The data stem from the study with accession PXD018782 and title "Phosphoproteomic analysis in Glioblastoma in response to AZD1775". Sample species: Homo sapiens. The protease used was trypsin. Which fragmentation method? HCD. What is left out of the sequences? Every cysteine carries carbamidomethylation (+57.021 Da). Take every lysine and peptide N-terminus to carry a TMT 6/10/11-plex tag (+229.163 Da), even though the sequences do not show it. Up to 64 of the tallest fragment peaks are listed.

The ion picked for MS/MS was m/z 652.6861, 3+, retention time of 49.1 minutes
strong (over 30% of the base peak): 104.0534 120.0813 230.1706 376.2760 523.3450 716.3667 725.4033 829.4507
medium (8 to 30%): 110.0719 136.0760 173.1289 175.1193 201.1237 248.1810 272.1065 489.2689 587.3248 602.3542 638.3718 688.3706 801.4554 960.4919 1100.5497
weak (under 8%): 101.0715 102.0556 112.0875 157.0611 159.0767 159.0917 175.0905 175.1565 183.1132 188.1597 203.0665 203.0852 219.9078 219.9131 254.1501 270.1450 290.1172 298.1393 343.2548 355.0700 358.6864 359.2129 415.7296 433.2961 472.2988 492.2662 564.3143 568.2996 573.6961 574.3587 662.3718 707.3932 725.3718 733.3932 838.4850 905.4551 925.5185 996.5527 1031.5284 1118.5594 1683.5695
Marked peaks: {"376.28": "y1 +K", "523.35": "y2 +F", "638.37": "y3 +D", "725.40": "y4 +S", "838.49": "y5 +L", "925.52": "y6 +S", "996.55": "y7 +A", "359.21": "b1 +E", "472.30": "b2 +L", "587.32": "b3 +D", "716.37": "b4 +E", "829.45": "b5 +L", "960.49": "b6 +M", "1031.53": "b7 +A", "1118.56": "b8 +S", "707.39": "y4-H2O", "1100.55": "b8-H2O", "688.37": "a4", "801.46": "a5", "159.08": "internal-AS", "173.13": "internal-SL-CO", "175.09": "internal-MA-CO", "183.11": "internal-SL-H2O", "201.12": "internal-SL", "203.07": "internal-SD", "203.09": "internal-MA", "272.11": "internal-MAS-H2O", "290.12": "internal-MAS", "102.06": "immonium E", "104.05": "immonium M", "120.08": "immonium F", "230.17": "cleaved tag"}
Match: ELDELMASLSDFK
Chance of being right: 0.99
Also possible: none
Modified residues: only the fixed ones
Bond coverage: 12 of 12
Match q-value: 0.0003
Organism: Homo sapiens
Measured neutral mass: 1955.036 Da